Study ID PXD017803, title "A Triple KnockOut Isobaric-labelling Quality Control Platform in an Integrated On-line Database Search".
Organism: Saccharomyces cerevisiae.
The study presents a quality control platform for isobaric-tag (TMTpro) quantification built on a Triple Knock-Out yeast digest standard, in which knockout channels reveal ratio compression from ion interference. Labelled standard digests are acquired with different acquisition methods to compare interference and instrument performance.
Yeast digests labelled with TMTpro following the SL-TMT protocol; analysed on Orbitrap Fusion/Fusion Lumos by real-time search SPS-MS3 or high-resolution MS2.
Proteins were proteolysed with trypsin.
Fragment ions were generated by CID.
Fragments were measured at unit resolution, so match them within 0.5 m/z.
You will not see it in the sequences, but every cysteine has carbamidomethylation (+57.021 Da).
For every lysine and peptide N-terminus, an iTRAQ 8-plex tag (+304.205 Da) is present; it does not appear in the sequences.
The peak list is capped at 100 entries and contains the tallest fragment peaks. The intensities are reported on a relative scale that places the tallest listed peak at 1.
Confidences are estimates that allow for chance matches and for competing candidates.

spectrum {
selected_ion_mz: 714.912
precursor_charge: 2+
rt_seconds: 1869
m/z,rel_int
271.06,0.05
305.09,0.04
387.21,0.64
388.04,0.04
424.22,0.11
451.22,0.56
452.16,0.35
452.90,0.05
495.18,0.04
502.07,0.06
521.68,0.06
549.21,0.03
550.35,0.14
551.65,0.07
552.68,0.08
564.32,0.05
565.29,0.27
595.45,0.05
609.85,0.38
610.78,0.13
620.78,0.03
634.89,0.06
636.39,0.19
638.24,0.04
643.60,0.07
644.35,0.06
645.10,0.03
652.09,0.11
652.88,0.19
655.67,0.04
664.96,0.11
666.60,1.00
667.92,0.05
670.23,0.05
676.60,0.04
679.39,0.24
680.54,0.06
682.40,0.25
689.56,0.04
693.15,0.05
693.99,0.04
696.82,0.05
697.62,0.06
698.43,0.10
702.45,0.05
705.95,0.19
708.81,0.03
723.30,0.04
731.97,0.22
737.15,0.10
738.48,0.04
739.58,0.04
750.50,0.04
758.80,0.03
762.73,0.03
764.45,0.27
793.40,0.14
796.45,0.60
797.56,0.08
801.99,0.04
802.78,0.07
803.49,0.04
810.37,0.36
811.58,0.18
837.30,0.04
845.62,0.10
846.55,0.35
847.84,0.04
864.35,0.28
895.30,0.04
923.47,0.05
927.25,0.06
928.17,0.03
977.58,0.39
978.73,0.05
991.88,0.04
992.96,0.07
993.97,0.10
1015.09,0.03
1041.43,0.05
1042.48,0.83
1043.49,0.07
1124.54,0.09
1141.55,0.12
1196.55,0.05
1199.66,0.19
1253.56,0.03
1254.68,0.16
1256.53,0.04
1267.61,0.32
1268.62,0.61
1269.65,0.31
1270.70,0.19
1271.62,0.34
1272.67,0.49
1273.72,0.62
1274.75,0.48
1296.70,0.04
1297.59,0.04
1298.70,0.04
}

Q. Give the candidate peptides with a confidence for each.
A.
#1 FLAQYDVLR: 99%

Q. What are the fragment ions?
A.
y3+ +VLR 387.21
y6+ +QYD 793.40
y7+ +A 864.35
y8+ +L 977.58
b2+ +FL 565.29
b3+ +A 636.39
b4+ +Q 764.45
b6+ +YD 1042.48
b7+ +V 1141.55
b8+ +L 1254.68
b7-NH3+ 1124.54
a1+ 424.22
precursor-H2O++ 705.95
y3+ 13C 388.04
y8+ 13C 978.73
b6+ 13C 1043.49

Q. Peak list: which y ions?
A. y3, y6, y7 and y8.

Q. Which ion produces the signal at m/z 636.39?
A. Identity of m/z 636.39: b3+ - the first 3 residues (FLA), charge 1+.

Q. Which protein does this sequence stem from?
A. Ketol-acid reductoisomerase, mitochondrial (ILV5, P06168), residues 271 to 279.

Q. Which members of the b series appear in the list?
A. b2, b3, b4, b6, b7 and b8.